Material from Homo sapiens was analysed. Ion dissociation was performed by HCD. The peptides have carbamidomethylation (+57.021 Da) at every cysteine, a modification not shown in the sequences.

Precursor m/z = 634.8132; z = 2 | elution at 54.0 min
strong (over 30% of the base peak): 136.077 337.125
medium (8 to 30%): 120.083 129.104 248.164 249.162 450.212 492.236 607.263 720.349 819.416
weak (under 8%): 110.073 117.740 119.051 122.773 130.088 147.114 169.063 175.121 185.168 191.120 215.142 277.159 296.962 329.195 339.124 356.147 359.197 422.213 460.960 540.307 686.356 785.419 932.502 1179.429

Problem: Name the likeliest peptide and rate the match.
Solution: (ac)-MYLVIDDETK [0.99]

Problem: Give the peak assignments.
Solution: 147.114 [y1] | 248.164 [y2] | 492.236 [y4] | 607.263 [y5] | 720.349 [y6] | 819.416 [y7] | 932.502 [y8] | 337.125 [b2] | 450.212 [b3] | 129.104 [y1-H2O] | 130.088 [y1-NH3] | 359.197 [y3-H2O] | 422.213 [a3] | 249.162 [int. YL-CO] | 277.159 [int. YL] | 136.077 [imm. Y]

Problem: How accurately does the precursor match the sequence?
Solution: The calculated value is m/z 634.8076, and the resulting error is +8.9 ppm.

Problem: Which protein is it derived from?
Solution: Hydroxyacylglutathione hydrolase, mitochondrial (HAGH, Q16775), residues 62 to 71.

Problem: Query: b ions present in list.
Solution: b2 and b3.